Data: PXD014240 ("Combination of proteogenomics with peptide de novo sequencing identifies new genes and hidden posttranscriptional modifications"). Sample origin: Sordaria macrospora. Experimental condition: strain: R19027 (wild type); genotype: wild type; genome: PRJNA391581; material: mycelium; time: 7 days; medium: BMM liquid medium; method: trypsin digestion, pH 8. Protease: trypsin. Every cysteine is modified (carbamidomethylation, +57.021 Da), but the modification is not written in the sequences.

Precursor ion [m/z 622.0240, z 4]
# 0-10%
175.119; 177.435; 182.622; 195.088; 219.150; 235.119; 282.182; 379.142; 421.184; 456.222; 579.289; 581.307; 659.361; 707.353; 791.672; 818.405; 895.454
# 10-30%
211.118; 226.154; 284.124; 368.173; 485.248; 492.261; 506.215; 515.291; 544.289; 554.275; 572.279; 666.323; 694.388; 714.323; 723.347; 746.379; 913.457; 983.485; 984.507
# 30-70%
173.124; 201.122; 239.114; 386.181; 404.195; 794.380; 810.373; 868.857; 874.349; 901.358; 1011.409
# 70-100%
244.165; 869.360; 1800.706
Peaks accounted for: 244.165 y2 +PK, 404.195 y3 +C, 714.323 y5 +YF, 874.349 y6 +C, 1011.409 y7 +H, 506.215 y7²⁺, 1800.706 y15, 201.122 b2 +LS, 226.154 y2-H2O, 386.181 y3-H2O, 282.182 b3-H2O, 284.124 internal-PAD, 421.184 internal-HPAD, 485.248 internal-VFTH
Sequence: LSVFTHPADSGNTM(+15.99)HCYFCPK
Chance of being right: 90%
Runners-up: nothing close
Modifications: oxidation on M14
Monoisotopic mass: 2484.0661 Da
Precursor error: +0.3 ppm
Explained intensity: 41%
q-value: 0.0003
Measured neutral mass: 2484.067 Da
Probably co-isolated: STGVHVLSMAASGSSGM(+15.99)LR/3 at m/z 621.97, with 175.119 y1, 492.261 y4, 579.289 y5, 666.323 y6, 694.388 b7, 723.347 y7, 810.373 y8